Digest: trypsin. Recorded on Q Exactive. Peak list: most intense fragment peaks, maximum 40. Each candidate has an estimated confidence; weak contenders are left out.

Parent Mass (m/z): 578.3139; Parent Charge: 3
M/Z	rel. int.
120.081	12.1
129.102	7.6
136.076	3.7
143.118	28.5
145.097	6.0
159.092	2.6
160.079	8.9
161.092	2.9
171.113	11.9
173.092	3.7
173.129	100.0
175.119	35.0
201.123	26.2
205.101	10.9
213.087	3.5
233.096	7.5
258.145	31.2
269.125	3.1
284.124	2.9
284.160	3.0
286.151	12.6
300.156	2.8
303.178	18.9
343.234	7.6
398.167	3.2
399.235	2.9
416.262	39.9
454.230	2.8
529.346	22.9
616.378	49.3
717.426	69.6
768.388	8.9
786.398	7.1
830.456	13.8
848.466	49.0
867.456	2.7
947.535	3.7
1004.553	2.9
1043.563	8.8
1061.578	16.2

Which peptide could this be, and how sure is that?
1. SLGIETAGGVMTSLIQR (0.99)

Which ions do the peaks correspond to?
173.129 a2, 717.426 y6, 616.378 y5, 848.466 y7, 416.262 y3, 175.119 y1, 258.145 b3, 143.118 LG-CO internal, 201.123 b2, 529.346 y4, 303.178 y2, 1061.578 y10, 830.456 y7-H2O, 286.151 y2-NH3, 171.113 LG internal, 205.101 MT-CO internal, 768.388 b9-H2O, 1043.563 y10-H2O, 233.096 MT internal, 786.398 b9, 145.097 TA-CO internal, 173.092 TA internal, 947.535 y8, 399.235 y3-NH3, 1004.553 y9, 300.156 GIE internal, 867.456 b10-H2O

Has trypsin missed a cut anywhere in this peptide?
No.